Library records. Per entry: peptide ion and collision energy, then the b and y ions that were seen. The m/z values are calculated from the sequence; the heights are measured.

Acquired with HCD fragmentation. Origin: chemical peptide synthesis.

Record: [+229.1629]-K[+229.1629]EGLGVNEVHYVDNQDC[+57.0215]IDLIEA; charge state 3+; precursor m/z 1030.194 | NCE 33
{219.098, 91} y2
{332.182, 61} y3
{358.739, 91} b2^2
{443.792, 91} b4^2
{472.302, 61} b5^2
{521.837, 121} b6^2
{578.858, 182} b7^2
{587.428, 121} b1
{643.379, 696} b8^2
{692.914, 848} b9^2
{716.471, 61} b2
{761.443, 999} b10^2
{842.975, 635} b11^2
{886.576, 91} b4
{892.509, 393} b12^2
{943.598, 30} b5
{950.022, 424} b13^2
{1007.044, 182} b14^2
{1042.666, 30} b6
{1071.073, 61} b15^2
{1128.587, 242} b16^2
{1156.709, 61} b7
{1208.602, 91} b17^2
{1285.752, 91} b8
{1322.657, 242} b19^2
{1379.200, 61} b20^2
{1384.820, 182} b9

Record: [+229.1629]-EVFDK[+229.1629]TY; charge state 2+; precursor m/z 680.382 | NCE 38
{283.129, 10} y2
{359.213, 859} b1
{458.281, 450} b2
{539.321, 240} b5^2
{589.845, 230} b6^2
{605.350, 210} b3
{640.387, 899} y3
{720.377, 999} b4
{755.414, 180} y4
{902.482, 330} y5
{1001.551, 250} y6

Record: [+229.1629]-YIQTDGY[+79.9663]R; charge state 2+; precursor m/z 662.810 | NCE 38
{175.119, 390} y1
{393.234, 490} b1
{418.149, 20} y2
{475.170, 999} y3
{506.318, 250} b2
{590.197, 60} y4
{634.376, 170} b3
{691.245, 70} y5
{735.424, 50} b4
{819.303, 20} y6
{850.451, 280} b5
{907.472, 60} b6
{932.387, 100} y7

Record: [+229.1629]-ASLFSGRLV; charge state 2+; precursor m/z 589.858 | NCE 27
{118.086, 20} y1
{231.170, 150} y2
{301.207, 290} b1
{388.239, 110} b2
{474.777, 999} b7^2
{501.323, 150} b3
{531.325, 430} y5
{648.392, 130} b4
{735.424, 40} b5
{791.477, 30} y7
{792.445, 30} b6
{878.509, 110} y8

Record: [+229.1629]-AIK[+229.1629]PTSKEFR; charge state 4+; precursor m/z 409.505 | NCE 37
{175.119, 150} y1
{290.166, 20} y4^2
{301.207, 150} b1
{322.187, 290} y2
{386.278, 999} b3^2
{414.291, 90} b2
{432.732, 10} y7^2
{438.611, 10} b8^3
{451.230, 300} y3
{485.328, 130} b5^2
{528.845, 80} b6^2
{579.325, 100} y4
{592.892, 20} b7^2
{611.361, 10} y8^2
{666.357, 140} y5
{767.405, 90} y6
{864.457, 40} y7

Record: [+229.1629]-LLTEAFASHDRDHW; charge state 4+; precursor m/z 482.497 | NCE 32
{205.097, 110} y1
{307.146, 10} y4^2
{341.818, 30} y8^3
{342.156, 150} y2
{343.254, 839} b1
{390.841, 130} y9^3
{414.520, 40} y10^3
{433.189, 200} y6^2
{456.338, 999} b2
{457.183, 20} y3
{476.705, 470} y7^2
{512.223, 939} y8^2
{557.386, 539} b3
{574.964, 20} b13^3
{585.757, 839} y9^2
{613.284, 130} y4
{621.276, 669} y10^2
{685.797, 190} y11^2
{686.429, 569} b4
{728.311, 90} y5
{736.321, 30} y12^2
{757.466, 190} b5
{865.370, 60} y6
{952.402, 70} y7
{1023.439, 40} y8